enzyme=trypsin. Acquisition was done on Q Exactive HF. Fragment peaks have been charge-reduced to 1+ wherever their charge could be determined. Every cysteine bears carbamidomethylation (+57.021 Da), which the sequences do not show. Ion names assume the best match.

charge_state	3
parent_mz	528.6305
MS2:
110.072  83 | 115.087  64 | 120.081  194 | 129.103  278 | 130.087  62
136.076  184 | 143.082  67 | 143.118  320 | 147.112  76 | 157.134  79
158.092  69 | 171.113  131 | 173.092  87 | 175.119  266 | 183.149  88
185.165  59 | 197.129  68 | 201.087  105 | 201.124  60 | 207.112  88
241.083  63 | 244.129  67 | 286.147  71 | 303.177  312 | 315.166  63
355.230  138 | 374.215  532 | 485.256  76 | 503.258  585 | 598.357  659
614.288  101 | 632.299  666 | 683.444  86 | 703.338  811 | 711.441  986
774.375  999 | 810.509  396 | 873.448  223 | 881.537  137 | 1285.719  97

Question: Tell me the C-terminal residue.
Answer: It is arginine (R).

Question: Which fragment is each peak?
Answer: 175.119: y1, 303.177: y3, 374.215: y4, 503.258: y5, 632.299: y6, 703.338: y7, 774.375: y8, 873.448: y9, 244.129: b2, 598.357: b6, 711.441: b7, 810.509: b8, 158.092: y1-NH3, 286.147: y3-NH3, 614.288: y6-H2O, 683.444: a7, 115.087: int(AA-CO), 143.082: int(AA), 143.118: int(LG-CO), 171.113: int(LG), 173.092: int(AE-CO), 201.087: int(AE)

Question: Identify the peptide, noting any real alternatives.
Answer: KDLGLAIVAAEEAGAR
ID confidence: 99%
Alternative assignments: nothing close

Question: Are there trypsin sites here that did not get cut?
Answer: Yes: after K1 (1 in all).